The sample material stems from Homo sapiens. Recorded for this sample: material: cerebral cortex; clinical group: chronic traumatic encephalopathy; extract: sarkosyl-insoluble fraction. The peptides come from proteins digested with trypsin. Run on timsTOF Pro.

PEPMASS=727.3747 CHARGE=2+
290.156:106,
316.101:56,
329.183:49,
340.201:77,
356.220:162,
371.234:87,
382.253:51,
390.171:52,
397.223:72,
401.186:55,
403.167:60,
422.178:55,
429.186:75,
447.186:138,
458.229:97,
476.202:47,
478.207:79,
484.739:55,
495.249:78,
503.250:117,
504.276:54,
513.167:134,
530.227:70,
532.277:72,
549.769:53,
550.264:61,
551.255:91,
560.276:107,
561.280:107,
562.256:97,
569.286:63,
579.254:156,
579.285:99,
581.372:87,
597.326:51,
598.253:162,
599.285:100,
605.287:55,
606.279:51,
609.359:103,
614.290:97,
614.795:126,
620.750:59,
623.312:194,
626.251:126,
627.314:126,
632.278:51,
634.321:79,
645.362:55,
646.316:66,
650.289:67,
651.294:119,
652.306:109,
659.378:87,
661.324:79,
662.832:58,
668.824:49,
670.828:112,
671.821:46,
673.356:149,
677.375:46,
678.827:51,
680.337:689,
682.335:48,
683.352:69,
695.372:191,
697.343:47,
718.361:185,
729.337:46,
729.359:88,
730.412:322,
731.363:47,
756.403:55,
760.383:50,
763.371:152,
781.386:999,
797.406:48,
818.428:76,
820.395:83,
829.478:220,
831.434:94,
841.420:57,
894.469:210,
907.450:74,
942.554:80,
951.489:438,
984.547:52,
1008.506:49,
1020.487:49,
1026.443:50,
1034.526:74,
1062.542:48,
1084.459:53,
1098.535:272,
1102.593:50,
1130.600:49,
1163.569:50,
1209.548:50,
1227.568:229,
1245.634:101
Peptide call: ILEM[Oxidation]GITGPEGHAL
Estimated confidence: 0.99
Chemical formula: C63H104N16O21S; Precursor mass error: +4.5 ppm; Cleavages seen: 10 of 13; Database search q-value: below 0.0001; Source protein: Dihydropyrimidinase-related protein 1 (CRMP1, Q14194); Protein positions: 212-225
Fragment matches: 781.39 [y8]; 680.34 [y7]; 951.49 [y10]; 1098.54 [y11]; 1227.57 [y12]; 894.47 [y9]; 623.31 [y6]; 695.37 [precursor-CH4SO++]; 718.36 [precursor-H2O++]; 356.22 [b3]; 763.37 [y8-H2O]; 673.36 [b6]; 614.80 [y12++ iso1]; 503.25 [b4]; 670.83 [y13++]; 560.28 [b5]; 609.36 [b6-CH4SO]; 614.29 [y12++]; 831.43 [b8]; 340.20 [y3]; 1034.53 [y11-CH4SO]; 397.22 [y4]; 532.28 [a5]; 756.40 [b7-H2O]; 605.29 [y12-H2O++]; 645.36 [a6]; 549.77 [y11++]; 390.17 [internal LEM[Oxidation]]; 1163.57 [y12-CH4SO]; 1209.55 [y12-H2O]; 329.18 [internal GITG]